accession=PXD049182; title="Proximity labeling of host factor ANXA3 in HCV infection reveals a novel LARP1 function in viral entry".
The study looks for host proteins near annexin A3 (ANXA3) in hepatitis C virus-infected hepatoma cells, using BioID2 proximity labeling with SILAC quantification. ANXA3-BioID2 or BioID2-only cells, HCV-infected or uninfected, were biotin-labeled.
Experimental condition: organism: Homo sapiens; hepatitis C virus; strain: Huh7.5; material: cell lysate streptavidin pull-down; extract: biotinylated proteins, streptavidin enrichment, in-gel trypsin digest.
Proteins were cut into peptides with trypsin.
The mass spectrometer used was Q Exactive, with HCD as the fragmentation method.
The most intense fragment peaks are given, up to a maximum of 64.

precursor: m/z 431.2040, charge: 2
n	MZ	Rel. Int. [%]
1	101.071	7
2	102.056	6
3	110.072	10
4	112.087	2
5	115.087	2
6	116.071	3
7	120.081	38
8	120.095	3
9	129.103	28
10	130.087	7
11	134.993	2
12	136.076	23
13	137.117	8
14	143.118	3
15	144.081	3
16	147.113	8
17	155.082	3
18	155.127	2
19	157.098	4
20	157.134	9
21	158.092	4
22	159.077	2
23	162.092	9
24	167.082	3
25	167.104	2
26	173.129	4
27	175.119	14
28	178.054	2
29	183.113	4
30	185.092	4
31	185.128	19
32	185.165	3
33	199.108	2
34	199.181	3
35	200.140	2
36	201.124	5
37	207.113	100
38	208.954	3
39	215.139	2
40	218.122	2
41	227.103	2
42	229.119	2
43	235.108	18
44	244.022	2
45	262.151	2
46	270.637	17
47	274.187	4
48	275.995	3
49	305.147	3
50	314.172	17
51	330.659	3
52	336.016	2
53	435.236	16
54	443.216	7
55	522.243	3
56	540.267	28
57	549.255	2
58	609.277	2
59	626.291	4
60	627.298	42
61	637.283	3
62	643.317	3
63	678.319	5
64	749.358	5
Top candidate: SFSPEER(+10), confident
Theoretical neutral mass: 860.3904 Da | Mass error: +3.6 ppm | Intensity explained: 56% | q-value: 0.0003 | From protein: Tight junction protein 2 (TJP2, Q9UDY2) | Location: 413-419 | Observed mass: 860.393 Da | Residues whose order the peaks leave open: S1-F2
Fragment matches:
ion	m/z
immonium E	102.06
immonium F	120.08
internal SP-CO	157.10
internal SP-H2O	167.08
internal SP	185.09
y1	185.13
internal PE-CO	199.11
a2	207.11
internal PE	227.10
b2	235.11
y4²⁺	270.64
y5-H2O²⁺	305.15
y2	314.17
y3	443.22
y4	540.27
y5	627.30